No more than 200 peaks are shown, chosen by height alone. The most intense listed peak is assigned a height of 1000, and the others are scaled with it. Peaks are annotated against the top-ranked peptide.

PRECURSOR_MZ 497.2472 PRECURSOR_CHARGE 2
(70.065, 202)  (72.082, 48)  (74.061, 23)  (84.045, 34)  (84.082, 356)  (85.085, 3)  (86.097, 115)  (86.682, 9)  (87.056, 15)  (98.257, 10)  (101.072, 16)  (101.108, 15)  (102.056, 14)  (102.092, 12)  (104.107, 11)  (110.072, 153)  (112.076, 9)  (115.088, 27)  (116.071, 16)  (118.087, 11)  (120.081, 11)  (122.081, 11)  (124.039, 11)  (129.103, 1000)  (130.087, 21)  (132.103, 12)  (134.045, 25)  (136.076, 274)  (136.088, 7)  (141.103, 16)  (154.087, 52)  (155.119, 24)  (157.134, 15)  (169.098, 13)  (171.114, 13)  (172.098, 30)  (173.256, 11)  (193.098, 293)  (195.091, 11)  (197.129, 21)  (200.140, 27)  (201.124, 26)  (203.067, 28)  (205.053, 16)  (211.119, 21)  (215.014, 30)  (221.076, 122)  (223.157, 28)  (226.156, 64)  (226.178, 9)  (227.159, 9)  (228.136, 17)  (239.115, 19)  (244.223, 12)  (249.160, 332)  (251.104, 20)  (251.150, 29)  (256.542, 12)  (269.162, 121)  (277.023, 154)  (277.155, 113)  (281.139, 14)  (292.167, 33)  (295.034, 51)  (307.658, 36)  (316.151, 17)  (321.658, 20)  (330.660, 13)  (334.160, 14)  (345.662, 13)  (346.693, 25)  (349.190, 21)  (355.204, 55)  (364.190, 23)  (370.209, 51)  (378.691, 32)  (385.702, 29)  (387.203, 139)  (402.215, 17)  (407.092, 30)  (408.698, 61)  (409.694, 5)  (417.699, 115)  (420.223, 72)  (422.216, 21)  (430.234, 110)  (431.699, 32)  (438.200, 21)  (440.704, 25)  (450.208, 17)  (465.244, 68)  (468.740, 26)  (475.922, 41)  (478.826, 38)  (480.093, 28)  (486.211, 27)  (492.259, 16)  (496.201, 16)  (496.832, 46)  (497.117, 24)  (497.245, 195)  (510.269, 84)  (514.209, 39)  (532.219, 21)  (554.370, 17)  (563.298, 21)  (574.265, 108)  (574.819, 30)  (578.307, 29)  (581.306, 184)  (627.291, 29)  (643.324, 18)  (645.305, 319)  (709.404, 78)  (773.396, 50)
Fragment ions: 74.061 (T immonium) | 84.082 (K-NH3 immonium) | 85.085 (K-NH3 immonium 13C) | 86.097 (L/I immonium) | 101.108 (K immonium) | 110.072 (H immonium) | 132.103 (y1) | 136.076 (Y immonium) | 193.098 (a2) | 251.150 (y2-H2O) | 269.162 (y2) | 349.190 (b3) | 355.204 (y7-CH4SO^2) | 370.209 (y3) | 378.691 (y7-NH3^2) | 387.203 (y7^2) | 402.215 (b4-H2O) | 420.223 (b4) | 431.699 (b8^2) | 465.244 (p-CH4SO^2) | 468.740 (y8^2) | 497.245 (p^2) | 510.269 (y5-CH4SO) | 574.265 (y5) | 581.306 (y6-CH4SO) | 627.291 (y6-H2O) | 645.305 (y6) | 709.404 (y7-CH4SO) | 773.396 (y7)
Top hit: GYKAGM[Oxidation]THI
Match probability: 99%
Theoretical neutral mass: 992.4750 Da
Error: +4.9 ppm
Intensity explained: 43%
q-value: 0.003
Taxon: Homo sapiens
Residues whose order the peaks leave open: G5-M6

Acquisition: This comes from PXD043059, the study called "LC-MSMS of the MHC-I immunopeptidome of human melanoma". Species: Homo sapiens. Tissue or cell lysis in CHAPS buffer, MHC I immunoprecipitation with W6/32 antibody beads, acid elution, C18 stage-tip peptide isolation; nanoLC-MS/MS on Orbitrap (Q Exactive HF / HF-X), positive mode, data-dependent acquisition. Conditions of this sample: extract: MHC class I immunoprecipitated peptides. Peptides analyzed as is, no protease digest.